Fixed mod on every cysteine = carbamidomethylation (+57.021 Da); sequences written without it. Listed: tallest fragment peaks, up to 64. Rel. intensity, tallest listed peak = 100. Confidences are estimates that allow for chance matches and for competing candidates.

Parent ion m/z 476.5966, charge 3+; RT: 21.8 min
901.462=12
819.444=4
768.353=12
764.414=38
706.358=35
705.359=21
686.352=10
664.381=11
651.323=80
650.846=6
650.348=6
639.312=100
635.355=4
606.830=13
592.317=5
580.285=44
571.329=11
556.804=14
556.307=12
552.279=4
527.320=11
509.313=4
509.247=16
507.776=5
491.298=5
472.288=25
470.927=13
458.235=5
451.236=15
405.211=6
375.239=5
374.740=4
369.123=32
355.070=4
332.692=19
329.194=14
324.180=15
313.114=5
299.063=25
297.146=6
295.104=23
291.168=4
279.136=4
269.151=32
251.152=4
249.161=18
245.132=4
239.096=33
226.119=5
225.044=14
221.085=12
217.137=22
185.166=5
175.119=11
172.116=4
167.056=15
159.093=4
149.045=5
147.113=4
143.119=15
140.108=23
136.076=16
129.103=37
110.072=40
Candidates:
1. KSTPLHLAAGYNR | 0.99
PTMs: none
Share of listed intensity explained: 39%
Precursor neutral mass: 1426.768 Da
Stretches of unproven order: G10-N12
Assigned peaks: 651.323 -> y6, 580.285 -> y5, 110.072 -> imm H, 764.414 -> y7, 332.692 -> b6²⁺, 509.247 -> y4, 136.076 -> imm Y, 324.180 -> b6-NH3²⁺, 451.236 -> y8²⁺, 556.804 -> y10²⁺ iso1, 470.927 -> p-NH3³⁺, 606.830 -> y11²⁺, 556.307 -> y10²⁺, 901.462 -> y8, 175.119 -> y1, 664.381 -> b6, 527.320 -> b5, 650.846 -> y12²⁺ iso1, 650.348 -> y12²⁺, 507.776 -> y9²⁺, 159.093 -> b3²⁺, 509.313 -> b5-H2O

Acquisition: Sample origin: Homo sapiens. Proteolysis: trypsin. Peptides were fragmented with HCD.